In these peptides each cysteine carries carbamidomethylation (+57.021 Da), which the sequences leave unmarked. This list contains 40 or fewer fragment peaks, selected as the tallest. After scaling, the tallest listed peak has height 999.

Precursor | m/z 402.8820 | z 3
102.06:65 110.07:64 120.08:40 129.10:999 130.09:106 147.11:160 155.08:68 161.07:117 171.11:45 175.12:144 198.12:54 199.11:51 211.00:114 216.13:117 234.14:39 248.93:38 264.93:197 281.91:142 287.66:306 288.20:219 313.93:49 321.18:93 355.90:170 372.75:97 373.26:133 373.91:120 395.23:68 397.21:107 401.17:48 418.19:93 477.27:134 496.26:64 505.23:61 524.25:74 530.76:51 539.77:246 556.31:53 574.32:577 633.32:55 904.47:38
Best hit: KSSDSKPGVSSK 0.99
PTMs: none
Chemical formula: C49H87N15O20
Monoisotopic mass: 1205.6252 Da
Precursor error: -0.8 ppm
Intensity explained: 66%
Protein's organism: Homo sapiens
Neutral mass: 1205.624 Da
Stretches of unproven order: G8-V9
Fragment assignments:
147.11,y1+
234.14,y2+
321.18,y3+
477.27,y5+
574.32,y6+
287.66,y6++
395.23,y8++
904.47,y9+
496.26,y10++
539.77,y11++
216.13,b2+
418.19,b4+
505.23,b5+
633.32,b6+
530.76,b11++
129.10,y1-H2O+
130.09,y1-NH3+
556.31,y6-H2O+
198.12,b2-H2O+
199.11,b2-NH3+
401.17,b4-NH3+
397.21,parent-NH3+++
155.08,PG internal

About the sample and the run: Sample source (organism): Homo sapiens. Sample conditions: strain: HCC1143; material: cells; extract: HLA class I bound peptides (immunoprecipitation); method: Q Exactive. Fragmentation by HCD.